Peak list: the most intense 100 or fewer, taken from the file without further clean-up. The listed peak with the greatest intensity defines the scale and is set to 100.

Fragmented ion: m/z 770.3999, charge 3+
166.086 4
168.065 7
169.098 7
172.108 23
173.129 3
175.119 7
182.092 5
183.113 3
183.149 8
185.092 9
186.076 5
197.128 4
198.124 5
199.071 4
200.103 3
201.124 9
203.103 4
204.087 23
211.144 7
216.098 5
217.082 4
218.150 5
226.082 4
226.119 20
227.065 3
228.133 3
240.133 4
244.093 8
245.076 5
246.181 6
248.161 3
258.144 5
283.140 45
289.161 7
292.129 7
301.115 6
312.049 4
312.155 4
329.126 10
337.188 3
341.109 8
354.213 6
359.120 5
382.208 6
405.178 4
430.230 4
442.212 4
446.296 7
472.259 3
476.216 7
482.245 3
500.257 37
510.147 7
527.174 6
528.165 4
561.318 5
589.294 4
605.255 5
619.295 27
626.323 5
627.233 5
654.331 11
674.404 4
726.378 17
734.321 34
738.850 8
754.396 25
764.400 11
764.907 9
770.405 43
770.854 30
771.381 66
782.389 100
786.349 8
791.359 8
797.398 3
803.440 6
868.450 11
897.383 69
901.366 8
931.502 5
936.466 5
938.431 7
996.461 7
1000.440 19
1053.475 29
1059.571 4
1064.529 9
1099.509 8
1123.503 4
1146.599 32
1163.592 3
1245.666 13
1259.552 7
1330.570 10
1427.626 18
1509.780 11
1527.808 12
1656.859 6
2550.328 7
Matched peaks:
- y2, 246.18
- y3^2, 173.13
- y4, 446.30
- y5, 561.32
- y6, 674.40
- y7, 803.44
- y8, 931.50
- y9, 1059.57
- y10, 1146.60
- y11, 1245.67
- y14, 1527.81
- y14^2, 764.40
- b5, 500.26
- b7, 654.33
- b8, 782.39
- b10, 936.47
- b11, 1064.53
- b12, 1163.59
- y14-18, 1509.78
- b5-18, 482.25
- a5, 472.26
- a8, 754.40
- internal-PGQ, 283.14
- internal-PGQV, 382.21
- y14^2 iso1, 764.91
Likeliest peptide: [Carbamidomethyl]-RGAGTPGQPGQVSQQELDTVVK [0.70]; else another sequence or form [0.30]
Precursor neutral mass: 2308.178 Da

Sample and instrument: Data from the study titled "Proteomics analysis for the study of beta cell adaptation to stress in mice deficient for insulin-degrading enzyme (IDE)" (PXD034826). Origin (species): Mus musculus. Sample conditions: strain: NOD; material: pancreatic islets. The proteins underwent trypsin digestion. These spectra were measured on timsTOF. Note that fragments of known charge are reported as if singly charged.